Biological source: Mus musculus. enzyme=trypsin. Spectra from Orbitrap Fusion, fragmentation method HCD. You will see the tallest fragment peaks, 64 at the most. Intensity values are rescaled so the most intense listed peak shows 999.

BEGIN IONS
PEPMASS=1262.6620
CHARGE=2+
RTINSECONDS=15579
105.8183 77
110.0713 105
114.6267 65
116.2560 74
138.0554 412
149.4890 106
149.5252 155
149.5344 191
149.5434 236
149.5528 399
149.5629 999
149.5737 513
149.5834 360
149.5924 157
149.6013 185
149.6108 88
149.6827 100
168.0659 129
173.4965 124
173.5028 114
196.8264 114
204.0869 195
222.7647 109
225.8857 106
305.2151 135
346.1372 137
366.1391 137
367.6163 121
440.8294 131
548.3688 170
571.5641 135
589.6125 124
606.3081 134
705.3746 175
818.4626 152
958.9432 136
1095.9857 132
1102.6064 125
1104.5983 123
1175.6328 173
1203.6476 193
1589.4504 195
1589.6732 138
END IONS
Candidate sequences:
* (tmtpro)-EGDVLSQAAFPLSTSENVLSR (0.90)
Calculated mass: 2523.3141 Da
Mass error: -1.9 ppm
Intensity explained: 11%
Bond coverage: 5 of 20
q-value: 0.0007
From protein: Golgb1 protein (Golgb1, B2RWW2)
Protein's organism: Mus musculus
Neutral mass: 2523.309 Da
Fragment matches: {"whole tag": 305.2151, "b3": 606.3081, "b4": 705.3746, "b5": 818.4626, "b8": 1104.5983, "b9": 1175.6328}